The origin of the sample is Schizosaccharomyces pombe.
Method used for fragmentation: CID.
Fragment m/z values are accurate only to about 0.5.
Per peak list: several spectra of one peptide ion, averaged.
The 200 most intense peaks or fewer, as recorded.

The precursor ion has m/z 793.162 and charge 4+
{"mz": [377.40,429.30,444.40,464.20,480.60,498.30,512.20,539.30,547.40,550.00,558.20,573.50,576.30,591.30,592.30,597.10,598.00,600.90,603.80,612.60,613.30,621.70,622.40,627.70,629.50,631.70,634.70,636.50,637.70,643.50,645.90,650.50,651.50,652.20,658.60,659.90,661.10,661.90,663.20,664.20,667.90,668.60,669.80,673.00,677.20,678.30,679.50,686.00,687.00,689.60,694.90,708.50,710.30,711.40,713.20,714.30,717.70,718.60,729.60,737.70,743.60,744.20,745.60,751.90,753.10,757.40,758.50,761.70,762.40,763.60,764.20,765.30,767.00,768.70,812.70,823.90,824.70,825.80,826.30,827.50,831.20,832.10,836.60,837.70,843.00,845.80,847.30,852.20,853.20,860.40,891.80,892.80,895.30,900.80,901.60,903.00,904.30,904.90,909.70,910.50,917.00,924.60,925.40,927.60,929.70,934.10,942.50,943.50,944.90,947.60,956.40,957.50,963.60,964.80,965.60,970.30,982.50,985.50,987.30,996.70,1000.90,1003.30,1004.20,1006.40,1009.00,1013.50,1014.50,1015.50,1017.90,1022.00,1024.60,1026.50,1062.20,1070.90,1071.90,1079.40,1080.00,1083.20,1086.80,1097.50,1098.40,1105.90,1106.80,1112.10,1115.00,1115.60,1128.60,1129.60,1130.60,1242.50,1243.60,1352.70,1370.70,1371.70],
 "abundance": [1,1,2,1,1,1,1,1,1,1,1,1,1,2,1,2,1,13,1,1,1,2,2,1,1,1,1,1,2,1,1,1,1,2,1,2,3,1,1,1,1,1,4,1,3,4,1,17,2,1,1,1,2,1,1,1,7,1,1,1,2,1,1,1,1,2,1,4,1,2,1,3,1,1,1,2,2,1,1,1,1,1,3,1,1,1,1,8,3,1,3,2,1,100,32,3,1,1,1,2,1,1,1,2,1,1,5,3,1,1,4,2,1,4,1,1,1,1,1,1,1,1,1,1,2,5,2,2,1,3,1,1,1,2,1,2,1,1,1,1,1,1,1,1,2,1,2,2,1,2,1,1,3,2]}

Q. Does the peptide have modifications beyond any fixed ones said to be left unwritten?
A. No modifications to list.

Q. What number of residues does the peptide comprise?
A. Peptide length = 28 residues.

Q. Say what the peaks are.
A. 591.30 b(5), 600.90 y(16)(3+), 661.10 y(11)(2+), 678.30 b(6), 686.00 b(12)(2+), 852.20 y(15)(2+), 900.80 y(16)(2+), 942.50 b(8), 943.50 b(8) iso1, 964.80 y(17)(2+), 1013.50 b(9), 1014.50 b(9) iso1, 1079.40 y(19)(2+), 1128.60 b(10), 1129.60 b(10) iso1, 1370.70 b(12), 1371.70 b(12) iso1

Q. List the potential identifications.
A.
  KSEVFSTYADNQPGVLIQVFEGERARTK | confident, 99%

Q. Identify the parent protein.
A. Probable heat shock protein ssa1 (ssa1, Q10265), residues 422 to 449.